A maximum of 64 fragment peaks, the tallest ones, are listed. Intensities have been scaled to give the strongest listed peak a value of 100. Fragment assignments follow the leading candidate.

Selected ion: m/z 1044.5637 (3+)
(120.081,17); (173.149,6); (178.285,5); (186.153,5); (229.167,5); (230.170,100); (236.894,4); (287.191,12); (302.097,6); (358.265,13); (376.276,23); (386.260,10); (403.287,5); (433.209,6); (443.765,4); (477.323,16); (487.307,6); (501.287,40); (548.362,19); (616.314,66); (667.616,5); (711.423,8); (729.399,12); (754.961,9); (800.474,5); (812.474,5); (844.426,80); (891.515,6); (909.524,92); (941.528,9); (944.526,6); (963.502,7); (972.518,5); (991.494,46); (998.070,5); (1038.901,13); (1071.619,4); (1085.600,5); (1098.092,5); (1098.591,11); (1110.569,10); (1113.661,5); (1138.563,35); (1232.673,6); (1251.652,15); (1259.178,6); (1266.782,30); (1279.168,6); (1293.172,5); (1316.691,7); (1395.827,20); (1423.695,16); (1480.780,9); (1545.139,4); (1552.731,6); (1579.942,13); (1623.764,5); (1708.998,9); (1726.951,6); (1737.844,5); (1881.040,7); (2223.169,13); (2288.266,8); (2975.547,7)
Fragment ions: 376.276 (y1 +K[+229.1629]); 477.323 (y2 +T); 548.362 (y3 +A); 711.423 (y4 +Y); 812.474 (y5 +T); 909.524 (y6 +P); 1266.782 (y7 +K[+229.1629]); 1395.827 (y8 +E); 754.961 (y9 2+ +I); 1579.942 (y10 +A); 1708.998 (y11 +E); 1881.040 (y13 +GD); 2288.266 (y16 +FFI); 287.191 (b1 +[+229.1629]-G); 386.260 (b2 +V); 501.287 (b3 +D); 616.314 (b4 +D); 729.399 (b5 +L); 844.426 (b6 +D); 991.494 (b7 +F); 1138.563 (b8 +F); 1251.652 (b9 +I); 1423.695 (b11 +GD); 1552.731 (b12 +E); 1623.764 (b13 +A); 2223.169 (b16 +IEK[+229.1629]); 891.515 (y6-H2O); 358.265 (a2); 963.502 (a7); 1110.569 (a8); 302.097 (int(GDE)); 433.209 (int(FIGD)); 487.307 (int(EK[+229.1629])); 120.081 (imm. F); 230.170 (tag ion)
Best candidate: [+229.1629]-GVDDLDFFIGDEAIEK[+229.1629]PTYATK[+229.1629]
Confidence in the match: near certain, 99%
Alternative assignments: none close
Modified residues: a TMT 6/10/11-plex tag on the N-terminus, a TMT 6/10/11-plex tag on K16 and a TMT 6/10/11-plex tag on K22
Monoisotopic mass: 3130.6683 Da
Backbone bonds with an ion: 20 of 21
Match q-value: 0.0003
Order taken from the database: G10-D11

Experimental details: Origin (species): Canis lupus familiaris. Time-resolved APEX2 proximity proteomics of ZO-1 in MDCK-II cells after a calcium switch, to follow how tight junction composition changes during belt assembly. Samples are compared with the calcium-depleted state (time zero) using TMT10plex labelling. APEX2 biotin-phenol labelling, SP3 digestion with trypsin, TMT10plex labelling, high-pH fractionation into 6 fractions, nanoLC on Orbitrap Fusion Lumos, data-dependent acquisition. Sample details: strain: MDCK-II. Enzyme used for proteolysis: trypsin. MS/MS acquired on Orbitrap Fusion Lumos.